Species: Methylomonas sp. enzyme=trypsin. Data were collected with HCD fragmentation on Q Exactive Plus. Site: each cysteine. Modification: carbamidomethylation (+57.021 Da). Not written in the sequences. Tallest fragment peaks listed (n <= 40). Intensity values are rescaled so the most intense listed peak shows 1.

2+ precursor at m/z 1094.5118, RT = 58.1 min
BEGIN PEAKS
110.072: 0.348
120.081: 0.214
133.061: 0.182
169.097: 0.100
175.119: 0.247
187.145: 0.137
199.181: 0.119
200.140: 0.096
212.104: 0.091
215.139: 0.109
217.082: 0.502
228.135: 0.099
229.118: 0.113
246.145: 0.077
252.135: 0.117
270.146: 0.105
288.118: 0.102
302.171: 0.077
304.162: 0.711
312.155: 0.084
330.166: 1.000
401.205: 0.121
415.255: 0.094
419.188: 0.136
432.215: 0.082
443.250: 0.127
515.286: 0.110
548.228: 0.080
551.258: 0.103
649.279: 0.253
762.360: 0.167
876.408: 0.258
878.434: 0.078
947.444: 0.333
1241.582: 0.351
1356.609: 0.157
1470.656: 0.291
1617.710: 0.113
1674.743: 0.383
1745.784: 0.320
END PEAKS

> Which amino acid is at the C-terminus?
Residue: arginine (R).

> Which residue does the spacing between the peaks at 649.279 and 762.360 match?
Subtraction gives 113.081, which matches the residue mass of leucine or isoleucine (L/I) (113.084).

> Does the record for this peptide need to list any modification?
Modifications to report: none.

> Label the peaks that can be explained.
175.119 (y1 +R), 304.162 (y2 +E), 419.188 (y3 +D), 548.228 (y4 +E), 649.279 (y5 +T), 762.360 (y6 +L), 876.408 (y7 +N), 1356.609 (y11), 1470.656 (y12 +N), 1617.710 (y13 +F), 1674.743 (y14 +G), 1745.784 (y15 +A), 217.082 (b2 +TD), 330.166 (b3 +L), 443.250 (b4 +I), 947.444 (b9), 1241.582 (b11 +FF), 312.155 (b3-18), 302.171 (a3), 415.255 (a4), 187.145 (internal LT-28), 200.140 (internal NL-28), 215.139 (internal LT), 228.135 (internal NL), 229.118 (internal DL), 120.081 (imm. F)

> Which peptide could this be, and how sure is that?
TDLIAGFNDFFANLTEDER
P(correct): 99%

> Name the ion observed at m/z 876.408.
m/z 876.408 is y7: the last 7 residues (NLTEDER), charge 1+.

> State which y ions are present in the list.
y1, y2, y3, y4, y5, y6, y7, y11, y12, y13, y14 and y15.

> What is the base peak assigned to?
The peak at m/z 330.166 belongs to b3, i.e. the first 3 residues (TDL), charge 1+.